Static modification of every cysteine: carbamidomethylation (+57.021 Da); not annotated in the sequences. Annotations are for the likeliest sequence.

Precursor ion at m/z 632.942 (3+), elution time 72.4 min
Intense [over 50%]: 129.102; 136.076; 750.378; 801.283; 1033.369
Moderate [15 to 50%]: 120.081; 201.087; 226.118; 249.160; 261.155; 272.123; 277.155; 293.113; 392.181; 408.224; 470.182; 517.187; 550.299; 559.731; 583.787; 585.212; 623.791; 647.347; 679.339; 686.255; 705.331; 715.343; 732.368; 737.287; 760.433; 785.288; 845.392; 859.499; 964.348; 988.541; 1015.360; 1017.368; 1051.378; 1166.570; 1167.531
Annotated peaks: none made
Peptide call: not identified
Precursor neutral mass: 1895.804 Da

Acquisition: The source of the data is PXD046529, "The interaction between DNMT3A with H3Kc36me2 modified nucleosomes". This sample is of Homo sapiens origin. Cross-linking mass spectrometry of recombinant DNMT3A1 (residues 1-427) bound to H3Kc36me2-modified nucleosomes, to map the interfaces between the methyltransferase and the nucleosome. All runs come from one cross-linked complex and are repeat injections or replicates, with no condition groups. Proteolysis: trypsin. Measurements were performed with Orbitrap Fusion Lumos as the instrument.